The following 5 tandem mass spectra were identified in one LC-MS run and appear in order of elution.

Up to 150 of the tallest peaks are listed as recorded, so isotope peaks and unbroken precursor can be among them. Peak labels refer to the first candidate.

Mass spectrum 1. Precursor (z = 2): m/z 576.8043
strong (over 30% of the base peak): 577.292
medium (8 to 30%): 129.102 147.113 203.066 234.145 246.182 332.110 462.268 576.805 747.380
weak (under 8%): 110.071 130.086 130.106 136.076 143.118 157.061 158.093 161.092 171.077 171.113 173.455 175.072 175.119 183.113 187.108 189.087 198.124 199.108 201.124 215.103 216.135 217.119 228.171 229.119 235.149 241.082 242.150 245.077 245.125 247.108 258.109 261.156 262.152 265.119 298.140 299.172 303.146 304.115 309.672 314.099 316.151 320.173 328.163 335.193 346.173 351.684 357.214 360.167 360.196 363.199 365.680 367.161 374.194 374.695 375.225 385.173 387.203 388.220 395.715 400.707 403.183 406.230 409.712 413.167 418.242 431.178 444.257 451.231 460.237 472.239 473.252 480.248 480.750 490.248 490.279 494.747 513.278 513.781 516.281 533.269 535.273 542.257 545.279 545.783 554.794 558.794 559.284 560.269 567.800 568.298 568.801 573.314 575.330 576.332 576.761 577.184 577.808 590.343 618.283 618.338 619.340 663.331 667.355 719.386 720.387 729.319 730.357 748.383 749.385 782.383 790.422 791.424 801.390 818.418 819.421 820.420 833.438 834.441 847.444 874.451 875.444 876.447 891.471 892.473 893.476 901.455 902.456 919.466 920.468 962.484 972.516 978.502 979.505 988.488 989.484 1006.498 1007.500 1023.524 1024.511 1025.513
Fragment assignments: y1 (147.113), y2 (234.145), y3 (335.193), y4 (406.230), y5 (535.273), y6 (663.331), y8 (833.438), b2 (320.173), b4 (490.279), b5 (618.338), b5(2+) (309.672), b6 (747.380), b6(2+) (374.194), b7 (818.418), b7(2+) (409.712), b8 (919.466), b8(2+) (460.237), b9 (1006.498), y1-18 (129.102), y1-17 (130.086), y2-18 (216.135), y2-17 (217.119), y4-18 (388.220), y9-17 (972.516), b2-17 (303.146), b3-17 (360.167), b4-17 (473.252), b6-17 (730.357), b6-17(2+) (365.680), b7-17 (801.390), b7-18(2+) (400.707), b8-18 (901.455), b8-18(2+) (451.231), b9-18 (988.488), b9-18(2+) (494.747), a5 (590.343), a6 (719.386), a7 (790.422), a8 (891.471), a9 (978.502), parent-18(2+) (567.800), parent(2+) (576.805), internal GIQ (299.172), imm Y (136.076), y1-18 M+1 (130.106), y2 M+1 (235.149), b6(2+) M+1 (374.695), parent-18(2+) M+1 (568.298), parent-18(2+) M+2 (568.801), b5 M+1 (619.340), a6 M+1 (720.387), b6 M+1 (748.383), b6 M+2 (749.385), a7 M+1 (791.424), b7 M+1 (819.421), b7 M+2 (820.420), y8 M+1 (834.441), a8 M+1 (892.473), a8 M+2 (893.476), b8-18 M+1 (902.456), b8 M+1 (920.468), a9 M+1 (979.505), b9-18 M+1 (989.484), b9 M+1 (1007.500)
Possible identities:
1. YRGIQEATSK 99%
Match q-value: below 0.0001
From protein: VacJ-like protein (HMPREF0397_2113, D5RFX8)
Position in protein: 250-259
Neutral mass: 1151.594 Da

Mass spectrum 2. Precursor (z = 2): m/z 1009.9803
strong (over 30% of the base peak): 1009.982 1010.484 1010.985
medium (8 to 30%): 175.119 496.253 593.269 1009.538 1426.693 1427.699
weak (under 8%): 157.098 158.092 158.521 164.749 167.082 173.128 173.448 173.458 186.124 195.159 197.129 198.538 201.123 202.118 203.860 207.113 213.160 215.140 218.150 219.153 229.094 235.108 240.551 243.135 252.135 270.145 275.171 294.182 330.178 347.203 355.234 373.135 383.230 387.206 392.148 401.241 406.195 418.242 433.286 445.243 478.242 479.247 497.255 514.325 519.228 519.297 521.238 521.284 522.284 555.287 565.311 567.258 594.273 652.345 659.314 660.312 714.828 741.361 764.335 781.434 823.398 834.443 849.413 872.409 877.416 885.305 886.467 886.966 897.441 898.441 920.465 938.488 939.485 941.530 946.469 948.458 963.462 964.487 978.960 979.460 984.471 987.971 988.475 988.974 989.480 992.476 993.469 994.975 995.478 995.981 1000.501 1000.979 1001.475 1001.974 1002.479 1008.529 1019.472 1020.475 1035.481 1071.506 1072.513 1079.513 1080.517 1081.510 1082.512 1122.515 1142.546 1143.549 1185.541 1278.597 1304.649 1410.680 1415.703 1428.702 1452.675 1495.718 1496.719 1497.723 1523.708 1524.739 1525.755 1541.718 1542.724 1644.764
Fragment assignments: y1 (175.119), y3 (347.203), y4 (478.242), y9 (1000.501), y14(2+) (823.398), b8 (1019.472), b12(2+) (714.828), b13 (1541.718), b15(2+) (872.409), y1-17 (158.092), y3-17 (330.178), b13-18 (1523.708), parent-18(2+) (1000.979), parent(2+) (1009.982), y4 M+1 (479.247), parent-18(2+) M+1 (1001.475), parent-18(2+) M+2 (1001.974), parent-18(2+) M+3 (1002.479), parent(2+) M+1 (1010.484), parent(2+) M+2 (1010.985), b8 M+1 (1020.475), b13 M+1 (1542.724)
Possible identities:
1. IMETC(cam)LRDGHQSLMATR 90%
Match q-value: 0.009
From protein: HMGL-like protein (oadA, D5RB19)
Position in protein: 6-22
Neutral mass: 2017.946 Da

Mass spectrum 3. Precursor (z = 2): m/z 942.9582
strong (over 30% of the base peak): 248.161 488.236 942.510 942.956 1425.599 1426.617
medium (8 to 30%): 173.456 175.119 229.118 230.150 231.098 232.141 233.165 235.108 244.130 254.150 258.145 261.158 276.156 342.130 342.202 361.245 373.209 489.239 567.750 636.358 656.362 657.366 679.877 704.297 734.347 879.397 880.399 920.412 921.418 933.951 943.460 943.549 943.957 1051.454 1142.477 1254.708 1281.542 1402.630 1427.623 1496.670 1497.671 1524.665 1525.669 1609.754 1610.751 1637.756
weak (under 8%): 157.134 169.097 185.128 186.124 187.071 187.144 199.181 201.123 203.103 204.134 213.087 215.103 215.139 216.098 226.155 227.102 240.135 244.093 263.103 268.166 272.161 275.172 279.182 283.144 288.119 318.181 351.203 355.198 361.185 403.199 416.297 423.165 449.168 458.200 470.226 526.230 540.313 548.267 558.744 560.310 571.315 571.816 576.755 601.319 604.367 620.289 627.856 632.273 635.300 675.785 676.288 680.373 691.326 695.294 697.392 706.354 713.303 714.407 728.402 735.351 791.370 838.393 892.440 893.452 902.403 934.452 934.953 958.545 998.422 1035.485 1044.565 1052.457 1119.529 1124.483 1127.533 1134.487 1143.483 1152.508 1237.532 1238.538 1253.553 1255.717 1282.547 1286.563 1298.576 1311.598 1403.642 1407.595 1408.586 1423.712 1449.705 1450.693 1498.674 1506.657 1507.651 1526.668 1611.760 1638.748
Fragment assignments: y2 (248.161), y3 (361.245), y6 (604.367), b2 (187.071), b4 (458.200), b6 (734.347), b7 (791.370), b8 (920.412), b9 (1051.454), b9(2+) (526.230), b10 (1152.508), b10(2+) (576.755), b11 (1281.542), b13 (1425.599), b13(2+) (713.303), b14 (1524.665), b15 (1637.756), y2-18 (230.150), b8-18 (902.403), b10-18 (1134.487), b10-18(2+) (567.750), b11-18(2+) (632.273), b12-18(2+) (675.785), b13-18 (1407.595), b13-18(2+) (704.297), b14-18 (1506.657), a6 (706.354), a11 (1253.553), a14 (1496.670), a15 (1609.754), parent-18(2+) (933.951), parent(2+) (942.956), internal SGV (244.130), internal MTES (449.168), b12-18(2+) M+1 (676.288), b6 M+1 (735.351), b8 M+1 (921.418), parent-18(2+) M+1 (934.452), parent-18(2+) M+2 (934.953), parent(2+) M+1 (943.460), parent(2+) M+2 (943.957), b9 M+1 (1052.457), b11 M+1 (1282.547), b13-18 M+1 (1408.586), a14 M+1 (1497.671), a14 M+2 (1498.674), b14-18 M+1 (1507.651), b14 M+1 (1525.669), b14 M+2 (1526.668), a15 M+1 (1610.751), a15 M+2 (1611.760), b15 M+1 (1638.748)
Possible identities:
1. EGRDLYGEMTESGVITK 99%
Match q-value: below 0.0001
From protein: ATP synthase subunit beta (atpD, Q8RGE2)
Position in protein: 185-201
Neutral mass: 1883.902 Da

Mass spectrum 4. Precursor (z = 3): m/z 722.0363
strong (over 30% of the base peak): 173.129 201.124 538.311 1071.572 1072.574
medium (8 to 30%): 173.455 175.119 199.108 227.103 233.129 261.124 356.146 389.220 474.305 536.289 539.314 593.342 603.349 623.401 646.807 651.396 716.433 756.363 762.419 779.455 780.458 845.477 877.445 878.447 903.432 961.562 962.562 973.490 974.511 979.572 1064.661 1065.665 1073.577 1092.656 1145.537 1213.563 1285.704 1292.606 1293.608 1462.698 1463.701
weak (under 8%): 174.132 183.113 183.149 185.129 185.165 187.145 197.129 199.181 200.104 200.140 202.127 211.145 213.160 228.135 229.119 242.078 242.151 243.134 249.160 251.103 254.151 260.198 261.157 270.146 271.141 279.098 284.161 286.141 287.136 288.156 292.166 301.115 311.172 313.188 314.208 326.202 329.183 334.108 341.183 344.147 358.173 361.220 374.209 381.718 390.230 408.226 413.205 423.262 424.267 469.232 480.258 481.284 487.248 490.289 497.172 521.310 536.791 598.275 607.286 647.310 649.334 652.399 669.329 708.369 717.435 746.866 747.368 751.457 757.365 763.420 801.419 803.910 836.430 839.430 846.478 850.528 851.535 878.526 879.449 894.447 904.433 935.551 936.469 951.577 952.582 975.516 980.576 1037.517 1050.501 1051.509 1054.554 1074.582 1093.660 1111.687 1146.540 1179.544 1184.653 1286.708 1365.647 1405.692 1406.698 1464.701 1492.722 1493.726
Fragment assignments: y2 (260.198), y3 (423.262), y5 (669.329), y6 (756.363), y7 (903.432), y8 (1050.501), y9 (1179.544), y11 (1365.647), y12 (1462.698), b2 (201.124), b3 (314.208), y16-18(2+) (973.490), b2-18 (183.113), a2 (173.129), internal PSV (284.161), internal KPS (313.188), internal SMD (334.108), internal LPY (374.209), internal PYK (389.220), internal PSVE (413.205), internal SMDY (497.172), a2 M+1 (174.132), b2 M+1 (202.127), y6 M+1 (757.365), y7 M+1 (904.433), y8 M+1 (1051.509), y12 M+1 (1463.701), y12 M+2 (1464.701)
Possible identities:
1. TVLPYKPSVEFFSMDYIK 90%
2. SLSAQALSIFGDHQDIYAAR picked at isotope +1 5%
The fragments do not clearly separate these candidates.
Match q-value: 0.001
From protein: DUF4299 domain-containing protein (HMPREF0397_1356, D5RDS1)
Position in protein: 233-250
Neutral mass: 2163.087 Da
Likely also present: RGPLNIQVTLPEEIEISVR (3+, m/z 721.74): y1 (175.119), y3 (361.220), b4 (424.267), y4 (474.305), b5 (538.311), y5 (603.349), b6 (651.396), y6 (716.433), b7 (779.455), y7 (845.477), b8 (878.526), b9 (979.572), y9 (1071.572), b10 (1092.656), y10 (1184.653), y11 (1285.704)

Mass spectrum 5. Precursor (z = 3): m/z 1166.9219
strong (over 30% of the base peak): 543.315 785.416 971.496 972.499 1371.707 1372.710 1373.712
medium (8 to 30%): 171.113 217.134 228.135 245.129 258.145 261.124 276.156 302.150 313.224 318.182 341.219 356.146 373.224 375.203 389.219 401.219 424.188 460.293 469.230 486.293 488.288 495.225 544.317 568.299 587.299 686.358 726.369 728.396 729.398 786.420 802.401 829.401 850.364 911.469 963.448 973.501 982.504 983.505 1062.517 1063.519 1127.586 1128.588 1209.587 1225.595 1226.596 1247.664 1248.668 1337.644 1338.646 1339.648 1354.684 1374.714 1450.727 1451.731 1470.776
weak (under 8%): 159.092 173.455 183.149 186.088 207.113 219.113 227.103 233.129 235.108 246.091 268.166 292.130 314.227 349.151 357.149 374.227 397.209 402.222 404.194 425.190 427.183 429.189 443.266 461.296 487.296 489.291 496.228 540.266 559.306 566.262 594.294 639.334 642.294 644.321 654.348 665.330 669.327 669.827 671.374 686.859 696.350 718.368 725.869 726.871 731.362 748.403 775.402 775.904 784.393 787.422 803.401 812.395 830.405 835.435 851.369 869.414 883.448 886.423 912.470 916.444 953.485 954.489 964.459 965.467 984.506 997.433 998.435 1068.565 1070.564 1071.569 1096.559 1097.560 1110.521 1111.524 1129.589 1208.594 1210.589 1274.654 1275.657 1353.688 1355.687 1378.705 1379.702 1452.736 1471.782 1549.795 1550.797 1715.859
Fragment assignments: y2 (276.156), y4 (486.293), y5 (543.315), y6 (671.374), y7 (728.396), y8 (785.416), y9 (971.496), y10 (1070.564), y11 (1127.586), y12 (1274.654), y13 (1371.707), y13(2+) (686.358), y14 (1470.776), y17 (1715.859), b2 (171.113), b3 (228.135), b4 (341.219), b5 (488.288), b7 (748.403), b8 (911.469), b9 (982.504), b11 (1208.594), b12 (1337.644), b13 (1450.727), b14 (1549.795), y2-18 (258.145), y6-17 (654.348), y9-18 (953.485), y13-18 (1353.688), y13-17 (1354.684), a4 (313.224), a5 (460.293), internal GQ (186.088), internal YA-28 (207.113), internal FP-28 (217.134), internal PE (227.103), internal PY-28 (233.129), internal YA (235.108), internal FP (245.129), internal GGM (246.091), internal PY (261.124), internal GPI (268.166), internal YAG (292.130), internal PFG (302.150), internal GIF (318.182), internal YAGG (349.151), internal PEE (356.146), internal GPIE (397.209), internal VPFG (401.219), internal PYY (424.188), internal APEE (427.183), internal WGGQ (429.189), internal PEEI (469.230), internal PYYA (495.225), internal PEEIV (568.299), internal PFGVW (587.299), internal PFGVWG (644.321), internal PEEIVY (731.362), imm W (159.092), a4 M+1 (314.227), internal PEE M+1 (357.149), internal VPFG M+1 (402.222), internal PYY M+1 (425.190), a5 M+1 (461.296), y4 M+1 (487.296), b5 M+1 (489.291), internal PYYA M+1 (496.228), y5 M+1 (544.317), y13(2+) M+1 (686.859), y7 M+1 (729.398), y8 M+1 (786.420), y8 M+2 (787.422), b8 M+1 (912.470), y9 M+1 (972.499), y9 M+2 (973.501), b9 M+1 (983.505), b9 M+2 (984.506), y10 M+1 (1071.569), y11 M+1 (1128.588), y11 M+2 (1129.589), y12 M+1 (1275.657), b12 M+1 (1338.646), b12 M+2 (1339.648), y13-17 M+1 (1355.687), y13 M+1 (1372.710), y13 M+2 (1373.712), y13 M+3 (1374.714), b13 M+1 (1451.731), b13 M+2 (1452.736), y14 M+1 (1471.782), b14 M+1 (1550.797)
Possible identities:
1. AVGIFPYYAPEEIVYAGGMVPFGVWGGQGPIEK 99%
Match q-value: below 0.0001
From protein: 2-hydroxyglutaryl-CoA dehydratase D-component (hgdB, D5RC19)
Position in protein: 32-64
Neutral mass: 3497.744 Da

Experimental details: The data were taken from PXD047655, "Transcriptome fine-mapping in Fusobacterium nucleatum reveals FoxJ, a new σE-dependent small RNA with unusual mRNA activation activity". Species of origin: Fusobacterium nucleatum subsp. nucleatum ATCC 23726. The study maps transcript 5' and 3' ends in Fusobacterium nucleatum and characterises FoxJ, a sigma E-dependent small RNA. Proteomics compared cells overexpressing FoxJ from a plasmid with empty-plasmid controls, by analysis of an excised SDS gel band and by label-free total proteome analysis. Sample details: strain: ATCC 23726; material: cells; genome: NZ_CP028109.1. Proteins were cut into peptides with trypsin. Fragmentation: HCD; instrument: Orbitrap Fusion.